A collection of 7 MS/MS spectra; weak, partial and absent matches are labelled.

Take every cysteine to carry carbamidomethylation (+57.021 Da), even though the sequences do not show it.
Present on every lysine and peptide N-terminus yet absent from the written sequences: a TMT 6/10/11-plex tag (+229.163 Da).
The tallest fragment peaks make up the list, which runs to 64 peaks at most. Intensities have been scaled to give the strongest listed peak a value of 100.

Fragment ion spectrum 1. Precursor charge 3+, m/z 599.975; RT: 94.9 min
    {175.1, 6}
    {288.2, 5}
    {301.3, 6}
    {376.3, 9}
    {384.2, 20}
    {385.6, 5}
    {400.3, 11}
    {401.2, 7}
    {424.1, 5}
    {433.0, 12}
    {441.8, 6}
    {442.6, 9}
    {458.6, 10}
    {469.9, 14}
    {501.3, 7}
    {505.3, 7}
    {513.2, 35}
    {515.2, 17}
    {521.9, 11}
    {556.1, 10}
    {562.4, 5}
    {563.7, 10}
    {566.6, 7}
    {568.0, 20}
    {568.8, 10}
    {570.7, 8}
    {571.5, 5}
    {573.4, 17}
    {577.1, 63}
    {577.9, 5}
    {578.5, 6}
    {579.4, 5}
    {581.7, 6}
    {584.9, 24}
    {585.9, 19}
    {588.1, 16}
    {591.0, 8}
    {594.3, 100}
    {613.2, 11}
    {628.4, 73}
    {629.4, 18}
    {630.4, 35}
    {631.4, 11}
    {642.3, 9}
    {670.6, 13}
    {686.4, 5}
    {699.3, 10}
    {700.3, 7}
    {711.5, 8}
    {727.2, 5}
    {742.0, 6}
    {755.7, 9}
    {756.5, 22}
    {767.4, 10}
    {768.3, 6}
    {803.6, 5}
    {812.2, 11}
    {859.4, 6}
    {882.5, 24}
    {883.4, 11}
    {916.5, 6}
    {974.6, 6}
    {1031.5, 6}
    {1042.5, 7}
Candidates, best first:
- AVIDQCN[Deamidated]HDNILR (confidence 99%)
Molecular formula: C72[13C]4H125N22[15N]O25S
Protein: Integrin alpha-2 (ITGA2, P17301)
Protein's organism: Homo sapiens
Neutral mass: 1796.903 Da
Residues whose order the peaks leave open: I3-D4
Interpreted peaks: 175.1 -> y1 | 288.2 -> y2 | 515.2 -> y4 | 630.4 -> y5 | 767.4 -> y6 | 384.2 -> y6++ | 882.5 -> y7 | 441.8 -> y7++ | 1042.5 -> y8 | 521.9 -> y8++ | 301.3 -> b1 | 400.3 -> b2 | 628.4 -> b4 | 756.5 -> b5 | 916.5 -> b6 | 1031.5 -> b7 | 584.9 -> b8++ | 642.3 -> b9++ | 699.3 -> b10++ | 755.7 -> b11++ | 594.3 -> p-H2O+++ | 629.4 -> b4 iso1 | 631.4 -> y5 iso1 | 768.3 -> y6 iso1 | 883.4 -> y7 iso1

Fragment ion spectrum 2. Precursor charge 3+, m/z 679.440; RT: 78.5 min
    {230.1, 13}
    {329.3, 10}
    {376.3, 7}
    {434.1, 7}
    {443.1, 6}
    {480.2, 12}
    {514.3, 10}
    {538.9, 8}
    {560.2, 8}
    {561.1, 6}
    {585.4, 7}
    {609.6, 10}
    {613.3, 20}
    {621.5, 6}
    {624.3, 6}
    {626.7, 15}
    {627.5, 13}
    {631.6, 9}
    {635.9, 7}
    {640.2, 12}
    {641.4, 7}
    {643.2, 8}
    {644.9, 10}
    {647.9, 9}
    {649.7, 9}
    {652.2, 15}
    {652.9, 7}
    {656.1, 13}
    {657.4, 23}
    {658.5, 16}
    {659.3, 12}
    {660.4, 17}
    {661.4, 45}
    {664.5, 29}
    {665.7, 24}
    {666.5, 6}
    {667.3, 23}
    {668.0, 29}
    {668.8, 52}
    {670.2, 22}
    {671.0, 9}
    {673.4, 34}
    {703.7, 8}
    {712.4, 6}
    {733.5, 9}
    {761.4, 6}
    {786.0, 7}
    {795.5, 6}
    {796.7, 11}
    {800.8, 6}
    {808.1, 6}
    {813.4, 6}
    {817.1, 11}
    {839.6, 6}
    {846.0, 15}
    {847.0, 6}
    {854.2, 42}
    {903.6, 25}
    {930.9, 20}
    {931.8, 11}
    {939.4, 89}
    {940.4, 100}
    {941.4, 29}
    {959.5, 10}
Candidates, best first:
- VNAVPRPIPEKK isolated at M+1 (confidence 99%)
Molecular formula: C85[13C]12H166N21[15N]3O22
Protein: Transmembrane 9 superfamily member 3 (TM9SF3, Q9HD45)
Protein's organism: Homo sapiens
Neutral mass: 2035.298 Da (M+1 peak)
Residues whose order the peaks leave open: P5-R6, P7-I8, P9-E10
Interpreted peaks: 376.3 -> y1 | 733.5 -> y2 | 959.5 -> y4 | 854.2 -> y11++ | 329.3 -> b1 | 443.1 -> b2 | 514.3 -> b3 | 613.3 -> b4 | 434.1 -> b6++ | 538.9 -> b8++ | 652.2 -> b10++ | 673.4 -> p-H2O+++

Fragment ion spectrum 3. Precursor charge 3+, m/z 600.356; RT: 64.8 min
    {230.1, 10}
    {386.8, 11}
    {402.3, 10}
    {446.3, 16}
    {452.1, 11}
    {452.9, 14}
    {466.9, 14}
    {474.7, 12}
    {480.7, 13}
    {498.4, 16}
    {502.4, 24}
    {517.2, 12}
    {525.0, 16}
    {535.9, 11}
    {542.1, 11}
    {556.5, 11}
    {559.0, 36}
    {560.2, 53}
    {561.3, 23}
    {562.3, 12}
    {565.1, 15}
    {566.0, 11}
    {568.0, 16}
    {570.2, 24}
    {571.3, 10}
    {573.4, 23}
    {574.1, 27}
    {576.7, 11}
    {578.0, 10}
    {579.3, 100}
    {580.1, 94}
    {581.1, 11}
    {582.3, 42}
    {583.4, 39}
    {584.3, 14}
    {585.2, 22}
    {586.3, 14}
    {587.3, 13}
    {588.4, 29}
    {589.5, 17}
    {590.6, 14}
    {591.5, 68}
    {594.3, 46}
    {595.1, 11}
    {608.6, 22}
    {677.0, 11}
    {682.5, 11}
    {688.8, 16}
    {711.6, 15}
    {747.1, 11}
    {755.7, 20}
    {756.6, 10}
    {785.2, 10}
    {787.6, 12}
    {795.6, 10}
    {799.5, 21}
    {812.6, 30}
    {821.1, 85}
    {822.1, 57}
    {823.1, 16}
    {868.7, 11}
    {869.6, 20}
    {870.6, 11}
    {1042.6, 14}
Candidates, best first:
- KGQCALVHSALR isolated at M+1 (confidence 99%)
Molecular formula: C72[13C]8H138N22[15N]2O20S
Protein: Protein TANC1 (TANC1, Q9C0D5)
Protein's organism: Homo sapiens
Neutral mass: 1798.046 Da (M+1 peak)
Residues whose order the peaks leave open: K1-G2, S9-L11
Interpreted peaks: 446.3 -> y4 | 682.5 -> y6 | 795.6 -> y7 | 578.0 -> y10++ | 386.8 -> b3++ | 466.9 -> b4++ | 502.4 -> b5++ | 559.0 -> b6++ | 608.6 -> b7++ | 677.0 -> b8++ | 812.6 -> b11++ | 747.1 -> b10-H2O++ | 594.3 -> p-H2O+++

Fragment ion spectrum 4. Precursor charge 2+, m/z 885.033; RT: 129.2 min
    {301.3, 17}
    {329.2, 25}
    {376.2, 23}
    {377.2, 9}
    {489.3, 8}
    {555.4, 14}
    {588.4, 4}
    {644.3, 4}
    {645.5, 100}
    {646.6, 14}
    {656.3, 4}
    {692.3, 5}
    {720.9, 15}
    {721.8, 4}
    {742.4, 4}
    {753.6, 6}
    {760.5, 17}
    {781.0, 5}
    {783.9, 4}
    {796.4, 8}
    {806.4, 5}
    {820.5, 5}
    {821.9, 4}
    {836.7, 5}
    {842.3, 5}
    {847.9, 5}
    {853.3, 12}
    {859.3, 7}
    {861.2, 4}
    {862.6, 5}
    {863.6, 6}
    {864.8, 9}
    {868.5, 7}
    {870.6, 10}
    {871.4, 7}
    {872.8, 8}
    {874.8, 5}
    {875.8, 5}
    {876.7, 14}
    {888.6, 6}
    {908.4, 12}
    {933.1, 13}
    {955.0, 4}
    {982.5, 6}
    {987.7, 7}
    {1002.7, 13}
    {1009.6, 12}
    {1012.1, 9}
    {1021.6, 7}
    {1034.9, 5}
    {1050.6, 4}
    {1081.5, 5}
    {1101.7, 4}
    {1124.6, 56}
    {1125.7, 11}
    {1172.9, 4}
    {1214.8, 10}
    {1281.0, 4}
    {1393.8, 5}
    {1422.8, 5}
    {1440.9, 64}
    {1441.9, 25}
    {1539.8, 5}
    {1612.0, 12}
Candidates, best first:
- VPELNVQN[Deamidated]GVLK (confidence 99%)
Molecular formula: C74[13C]8H139N17[15N]2O23
Protein: Splicing factor 3B subunit 1 (SF3B1, O75533)
Protein's organism: Homo sapiens
Neutral mass: 1768.051 Da
Residues whose order the peaks leave open: P2-E3
Interpreted peaks: 376.2 -> y1 | 489.3 -> y2 | 588.4 -> y3 | 645.5 -> y4 | 760.5 -> y5 | 888.6 -> y6 | 987.7 -> y7 | 1101.7 -> y8 | 1214.8 -> y9 | 1440.9 -> y11 | 720.9 -> y11++ | 329.2 -> b1 | 555.4 -> b3 | 1009.6 -> b7 | 1124.6 -> b8 | 1393.8 -> b11 | 742.4 -> y5-H2O | 1422.8 -> y11-H2O | 863.6 -> b6-H2O | 301.3 -> a1 | 646.6 -> y4 iso1 | 1125.7 -> b8 iso1 | 1441.9 -> y11 iso1

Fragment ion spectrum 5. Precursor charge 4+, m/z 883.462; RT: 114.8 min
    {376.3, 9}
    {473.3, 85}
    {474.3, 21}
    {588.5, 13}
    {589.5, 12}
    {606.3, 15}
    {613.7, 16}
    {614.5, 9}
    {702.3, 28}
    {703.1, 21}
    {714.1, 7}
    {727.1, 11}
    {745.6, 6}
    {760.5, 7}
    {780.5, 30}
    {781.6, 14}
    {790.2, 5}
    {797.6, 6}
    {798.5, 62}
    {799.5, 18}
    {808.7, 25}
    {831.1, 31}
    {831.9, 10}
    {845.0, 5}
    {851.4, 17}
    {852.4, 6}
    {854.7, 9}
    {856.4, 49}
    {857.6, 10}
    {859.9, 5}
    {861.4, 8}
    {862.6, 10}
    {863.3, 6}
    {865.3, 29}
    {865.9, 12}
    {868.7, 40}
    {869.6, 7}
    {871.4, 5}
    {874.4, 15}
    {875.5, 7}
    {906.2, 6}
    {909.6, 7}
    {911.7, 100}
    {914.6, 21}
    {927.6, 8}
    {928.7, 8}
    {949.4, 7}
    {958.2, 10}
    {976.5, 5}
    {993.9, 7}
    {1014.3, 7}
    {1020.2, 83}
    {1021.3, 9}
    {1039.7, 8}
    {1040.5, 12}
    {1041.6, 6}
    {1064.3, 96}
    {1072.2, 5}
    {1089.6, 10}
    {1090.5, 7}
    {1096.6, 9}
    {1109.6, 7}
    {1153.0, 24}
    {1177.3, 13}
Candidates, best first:
- TLNSSAASQHPEYLVSPDPEHLEPIDPK isolated at M+1 (confidence 99%)
Molecular formula: C151[13C]8H247N37[15N]2O51
Protein: Nocturnin (NOCT, Q9UK39)
Protein's organism: Homo sapiens
Neutral mass: 3529.819 Da (M+1 peak)
Residues whose order the peaks leave open: T1-A7, S8-Q9, P11-E12, Y13-L14, S16-D18, P19-E20, P24-I25
Interpreted peaks: 376.3 -> y1 | 473.3 -> y2 | 588.5 -> y3 | 798.5 -> y5 | 927.6 -> y6 | 1040.5 -> y7 | 1039.7 -> y16++ | 1153.0 -> y18++ | 874.4 -> b7 | 1089.6 -> b9 | 727.1 -> b12++ | 865.3 -> b14++ | 914.6 -> b15++ | 1064.3 -> b18++ | 1177.3 -> b20++ | 831.1 -> b21+++ | 868.7 -> b22+++ | 911.7 -> b23+++ | 1020.2 -> b26+++ | 909.6 -> y6-H2O | 958.2 -> y15++ or b16++ | 474.3 -> y2 iso1 | 799.5 -> y5 iso1 | 875.5 -> b7 iso1 | 1041.6 -> y7 iso1 | 1090.5 -> b9 iso1

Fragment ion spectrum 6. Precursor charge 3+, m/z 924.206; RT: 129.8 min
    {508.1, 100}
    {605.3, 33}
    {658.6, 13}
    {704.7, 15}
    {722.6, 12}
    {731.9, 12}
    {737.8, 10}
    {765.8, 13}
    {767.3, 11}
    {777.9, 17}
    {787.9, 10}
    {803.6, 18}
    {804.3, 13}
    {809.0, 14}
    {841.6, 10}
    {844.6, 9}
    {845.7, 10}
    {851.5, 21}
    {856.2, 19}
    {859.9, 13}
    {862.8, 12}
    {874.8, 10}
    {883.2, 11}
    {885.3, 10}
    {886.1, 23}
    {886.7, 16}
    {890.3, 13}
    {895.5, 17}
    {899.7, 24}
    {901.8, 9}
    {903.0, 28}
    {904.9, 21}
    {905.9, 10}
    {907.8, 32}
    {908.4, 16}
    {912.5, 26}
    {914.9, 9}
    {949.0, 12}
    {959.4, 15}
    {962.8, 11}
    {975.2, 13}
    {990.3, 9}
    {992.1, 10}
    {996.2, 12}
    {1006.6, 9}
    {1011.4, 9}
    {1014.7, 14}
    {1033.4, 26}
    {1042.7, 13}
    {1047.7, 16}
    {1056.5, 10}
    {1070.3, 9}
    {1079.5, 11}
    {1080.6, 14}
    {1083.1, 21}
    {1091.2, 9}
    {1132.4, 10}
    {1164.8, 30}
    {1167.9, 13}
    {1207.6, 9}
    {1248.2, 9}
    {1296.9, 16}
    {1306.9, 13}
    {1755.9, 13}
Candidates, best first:
- AQLKDPQGPGPGLEAFVSAAK isolated at M+2 (confidence 60%)
- none of these (confidence 40%)
Neutral mass: 2769.596 Da (M+2 peak)
Interpreted peaks: 605.3 -> y4 | 704.7 -> y5 | 851.5 -> y6 | 1164.8 -> y9 | 899.7 -> b4 | 1014.7 -> b5 | 508.1 -> b5++ | 1296.9 -> b8 | 859.9 -> b13++ | 1033.4 -> b16++ | 1083.1 -> b17++ | 765.8 -> y14++ or b11-H2O++

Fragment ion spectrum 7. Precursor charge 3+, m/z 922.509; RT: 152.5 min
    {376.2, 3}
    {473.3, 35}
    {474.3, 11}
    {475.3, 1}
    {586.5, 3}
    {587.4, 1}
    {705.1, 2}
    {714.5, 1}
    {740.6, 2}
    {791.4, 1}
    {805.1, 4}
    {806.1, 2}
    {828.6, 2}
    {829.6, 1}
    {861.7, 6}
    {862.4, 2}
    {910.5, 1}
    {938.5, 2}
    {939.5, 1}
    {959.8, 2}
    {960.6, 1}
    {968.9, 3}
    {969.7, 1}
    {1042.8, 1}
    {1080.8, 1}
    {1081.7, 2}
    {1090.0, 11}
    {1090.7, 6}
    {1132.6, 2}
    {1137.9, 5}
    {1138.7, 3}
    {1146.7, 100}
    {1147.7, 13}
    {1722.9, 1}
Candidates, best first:
- TMSIEFPEMLAEIITNQIPK isolated at M+2 (confidence 90%)
Molecular formula: C119[13C]8H209N25[15N]2O36S2
Protein: Glucocorticoid receptor (NR3C1, P04150)
Protein's organism: Homo sapiens
Neutral mass: 2764.505 Da (M+2 peak)
Residues whose order the peaks leave open: T1-F6, P7-E12, I14-T15, N16-Q17
Interpreted peaks: 376.2 -> y1 | 473.3 -> y2 | 586.5 -> y3 | 828.6 -> y5 | 938.5 -> b6 | 805.1 -> b12++ | 861.7 -> b13++ | 968.9 -> b15++ | 1090.0 -> b17++ | 959.8 -> b15-H2O++ | 474.3 -> y2 iso1 | 587.4 -> y3 iso1 | 939.5 -> b6 iso1

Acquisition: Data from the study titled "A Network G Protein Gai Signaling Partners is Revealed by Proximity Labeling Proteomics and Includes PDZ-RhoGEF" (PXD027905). Organism: Homo sapiens. Reduction with DTT, chloroacetamide alkylation, trypsin digestion, C18 desalting, TMT10plex labeling, pooled, high-pH reversed-phase fractionation into 8 fractions; nano-LC C18 50 cm, Orbitrap Fusion, multinotch SPS-MS3 quantitation. The proteins had been digested by trypsin. Spectra were recorded on Orbitrap Fusion using CID fragmentation. MS2 resolution: low (0.5 m/z tolerance).